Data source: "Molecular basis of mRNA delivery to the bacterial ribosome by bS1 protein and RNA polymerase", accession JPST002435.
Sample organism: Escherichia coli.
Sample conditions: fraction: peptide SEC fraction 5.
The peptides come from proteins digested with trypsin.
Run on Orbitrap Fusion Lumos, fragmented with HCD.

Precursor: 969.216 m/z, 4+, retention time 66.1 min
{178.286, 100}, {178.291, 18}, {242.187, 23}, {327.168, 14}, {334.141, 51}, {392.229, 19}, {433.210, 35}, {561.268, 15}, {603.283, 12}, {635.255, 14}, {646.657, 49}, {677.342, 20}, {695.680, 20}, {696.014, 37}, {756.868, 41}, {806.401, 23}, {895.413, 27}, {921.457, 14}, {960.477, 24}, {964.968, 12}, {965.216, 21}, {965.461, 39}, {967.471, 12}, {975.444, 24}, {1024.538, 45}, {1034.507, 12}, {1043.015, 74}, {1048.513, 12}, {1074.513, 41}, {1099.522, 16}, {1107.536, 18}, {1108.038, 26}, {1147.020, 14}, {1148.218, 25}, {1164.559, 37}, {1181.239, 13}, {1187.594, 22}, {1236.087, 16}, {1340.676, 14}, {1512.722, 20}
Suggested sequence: DAFVQGEDIVLSEE(me)NEFPTQVGDASGTPHLSVGC(cam)VR (30%); DAFVQGEDIVLSE(me)ENEFPTQVGDASGTPHLSVGC(cam)VR (5%)
Observed mass: 3872.835 Da
Peak labels (best match):
1043.015 y20(2+)
334.141 b3
646.657 y19(3+)
1024.538 y9
1074.513 b10
756.868 y15(2+)
696.014 y20(3+)+i
1164.559 y22(2+)
433.210 b4
1108.038 y21(2+)+i
975.444 b9
960.477 y19-H2O(2+)
806.401 y16(2+)
1187.594 b11
677.342 y6
1512.722 y15
695.680 y20(3+)
1107.536 y21(2+)
1236.087 y23(2+)
561.268 b5
1340.676 y13
327.168 int PTQ
1034.507 y20-NH3(2+)